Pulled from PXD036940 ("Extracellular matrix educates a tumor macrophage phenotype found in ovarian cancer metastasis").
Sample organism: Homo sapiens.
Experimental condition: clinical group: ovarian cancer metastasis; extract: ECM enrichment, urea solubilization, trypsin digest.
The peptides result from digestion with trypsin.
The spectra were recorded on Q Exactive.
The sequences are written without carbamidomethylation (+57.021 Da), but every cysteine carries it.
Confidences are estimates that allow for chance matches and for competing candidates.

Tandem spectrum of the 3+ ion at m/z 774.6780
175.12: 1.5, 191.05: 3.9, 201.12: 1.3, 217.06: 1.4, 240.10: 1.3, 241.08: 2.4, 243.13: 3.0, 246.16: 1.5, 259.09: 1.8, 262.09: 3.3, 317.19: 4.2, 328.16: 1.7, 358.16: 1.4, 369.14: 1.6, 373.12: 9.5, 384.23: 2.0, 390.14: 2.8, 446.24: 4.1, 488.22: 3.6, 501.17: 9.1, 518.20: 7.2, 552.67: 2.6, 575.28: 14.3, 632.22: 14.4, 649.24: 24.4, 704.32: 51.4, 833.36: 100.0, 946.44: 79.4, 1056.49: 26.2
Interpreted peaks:
- y1+, 175.12
- y2+, 246.16
- y3+, 317.19
- y4+, 446.24
- y5+, 575.28
- y6+, 704.32
- y7+, 833.36
- y8+, 946.44
- b1+, 191.05
- b2+, 262.09
- b3+, 390.14
- b4+, 518.20
- b5+, 649.24
- y9-H2O+, 1056.49
- b3-NH3+, 373.12
- b4-NH3+, 501.17
- b5-NH3+, 632.22
- EE-H2O internal, 241.08
- LE internal, 243.13
- EE internal, 259.09
- AQQ internal, 328.16
- QMLD internal, 488.22
Peptide candidates:
* [Carbamyl]-M[Oxidation]AQQMLDLEEQLEEEEAAR (prob. 0.90)
Chemical formula: C93H152N26O39S2 | Calculated mass: 2321.0151 Da | Mass error: -1.3 ppm | Explained intensity: 97% | Bonds covered: 13 of 18 | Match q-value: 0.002 | Protein match: Myosin-11 (MYH11, P35749) | Location: 948-966 | Organism: Homo sapiens | Order taken from the database: L6-Q11